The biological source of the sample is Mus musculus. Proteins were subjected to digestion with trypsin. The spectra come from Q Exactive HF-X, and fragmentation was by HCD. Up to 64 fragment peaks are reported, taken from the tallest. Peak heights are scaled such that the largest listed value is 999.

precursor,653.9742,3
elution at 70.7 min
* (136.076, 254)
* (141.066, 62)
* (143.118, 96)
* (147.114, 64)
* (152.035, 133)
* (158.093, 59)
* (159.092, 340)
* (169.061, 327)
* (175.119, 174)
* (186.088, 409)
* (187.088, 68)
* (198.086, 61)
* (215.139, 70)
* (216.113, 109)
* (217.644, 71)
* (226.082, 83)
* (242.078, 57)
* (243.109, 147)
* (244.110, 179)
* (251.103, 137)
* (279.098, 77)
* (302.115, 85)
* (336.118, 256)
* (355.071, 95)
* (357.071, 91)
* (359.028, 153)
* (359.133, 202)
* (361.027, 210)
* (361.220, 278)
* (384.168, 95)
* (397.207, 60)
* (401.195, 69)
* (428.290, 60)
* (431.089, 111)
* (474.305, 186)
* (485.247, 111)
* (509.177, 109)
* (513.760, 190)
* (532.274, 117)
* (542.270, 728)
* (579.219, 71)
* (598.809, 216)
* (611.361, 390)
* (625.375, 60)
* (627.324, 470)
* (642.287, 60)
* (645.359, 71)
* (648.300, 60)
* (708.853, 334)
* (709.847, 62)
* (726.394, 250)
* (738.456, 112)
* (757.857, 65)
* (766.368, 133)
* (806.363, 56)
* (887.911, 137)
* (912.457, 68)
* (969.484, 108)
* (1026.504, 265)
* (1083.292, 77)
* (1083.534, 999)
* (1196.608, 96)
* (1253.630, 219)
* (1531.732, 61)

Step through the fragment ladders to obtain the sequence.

The precursor sits at m/z 653.9742 with charge 3+, so the neutral mass is 1958.901 Da.

Take water plus a proton (19.018) as the start and read the y series from the C-terminus:
y1 175.119: +156.101 = R
y3 361.220: +186.101 = possibly S + V (order not shown)
y4 474.305: +113.085 = L/I
y5 611.361: +137.056 = H
y6 726.394: +115.033 = D
y7 912.457: +186.063 = W
y8 969.484: +57.027 = G
y9 1026.504: +57.020 = G
y10 1083.534: +57.030 = G
y11 1196.608: +113.074 = L/I
y12 1253.630: +57.022 = G
y14 1531.732: +278.102 = possibly D + Y, or F + M (order not shown)
Subtracting the last y ion from MH+: 428.18 = a gap (residues unknown)

Here is the b series, read from the N-terminus and starting from a proton (1.007):
b2 186.088: +185.081 = possibly A + N, or G + Q (order not shown)
b3 243.109: +57.021 = G

Given the precursor mass, the b ion at 243.109 and the y ion at 1531.732 break bonds that are 186.07 apart: W

These steps get as far as [185.081 Da]GW[278.102 Da]GLGGGWDHL[186.101 Da]R, leaving the gaps open. L is written for L/I.

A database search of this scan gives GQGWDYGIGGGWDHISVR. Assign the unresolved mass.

185.081 = GQ (calculated 185.080)
278.102 = DY (calculated 278.090)
186.101 = SV (calculated 186.100)
Peptide mass: 1958.902 Da (calculated).

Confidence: 0.99
Peak identities: {"y1": 175.119, "y3": 361.220, "y4": 474.305, "y5": 611.361, "y6": 726.394, "y7": 912.457, "y8": 969.484, "y8++": 485.247, "y9": 1026.504, "y9++": 513.760, "y10": 1083.534, "y10++": 542.270, "y11": 1196.608, "y11++": 598.809, "y12": 1253.630, "y12++": 627.324, "y13++": 708.853, "y14": 1531.732, "y14++": 766.368, "y16++": 887.911, "b2": 186.088, "b3": 243.109, "y14-NH3++": 757.857, "b2-NH3": 169.061, "b3-NH3": 226.082, "a2": 158.093, "prec-NH3+++": 648.300, "int(GW-CO)": 216.113, "int(GW)": 244.110, "int(DY-CO)": 251.103, "int(DY)": 279.098, "int(WD)": 302.115, "int(DYG)": 336.118, "int(GWD)": 359.133, "immonium Y": 136.076, "immonium W": 159.092}